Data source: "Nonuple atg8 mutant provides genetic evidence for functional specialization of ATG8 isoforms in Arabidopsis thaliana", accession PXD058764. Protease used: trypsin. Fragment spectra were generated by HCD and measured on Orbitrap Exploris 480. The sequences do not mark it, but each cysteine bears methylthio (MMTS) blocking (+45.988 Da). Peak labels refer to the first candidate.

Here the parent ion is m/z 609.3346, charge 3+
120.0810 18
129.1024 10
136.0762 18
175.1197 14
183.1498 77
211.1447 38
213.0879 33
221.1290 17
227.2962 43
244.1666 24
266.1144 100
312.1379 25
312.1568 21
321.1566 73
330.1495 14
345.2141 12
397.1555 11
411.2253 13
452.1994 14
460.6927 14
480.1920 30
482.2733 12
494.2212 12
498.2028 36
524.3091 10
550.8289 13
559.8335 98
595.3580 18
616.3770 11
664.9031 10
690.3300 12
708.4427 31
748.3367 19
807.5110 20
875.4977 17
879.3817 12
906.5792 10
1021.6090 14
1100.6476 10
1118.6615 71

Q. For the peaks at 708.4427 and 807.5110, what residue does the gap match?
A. Gap: 99.0683 | Match: valine (V) | Residue mass: 99.0684

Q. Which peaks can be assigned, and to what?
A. 244.1666: y2+; 345.2141: y3+; 482.2733: y4+; 595.3580: y5+; 708.4427: y6+; 807.5110: y7+; 906.5792: y8+; 1021.6090: y9+; 1118.6615: y10+; 559.8335: y10++; 616.3770: y11++; 664.9031: y12++; 266.1144: b3+; 397.1555: b4+; 498.2028: b5+; 129.1024: y1-H2O+; 1100.6476: y10-H2O+; 550.8289: y10-H2O++; 480.1920: b5-H2O+; 690.3300: b7-H2O+; 183.1498: int. PL-CO; 211.1447: int. PL; 213.0879: int. PD; 312.1379: int. PMT-H2O; 312.1568: int. PDV; 330.1495: int. PMT; 411.2253: int. PDVV; 524.3091: int. PDVVI

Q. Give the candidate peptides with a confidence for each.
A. (pyro)-QGPMTPLPDVVIIHTPK
Match confidence: high, 99%

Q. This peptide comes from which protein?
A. Small ribosomal subunit protein uS3x (RPS3C, Q9FJA6), residues 198 to 214 (shared; other genes: 1).

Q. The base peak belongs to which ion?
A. m/z 266.1144 is labelled b3+, which refers to the first 3 residues (QGP), charge 1+.

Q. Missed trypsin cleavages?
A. None present.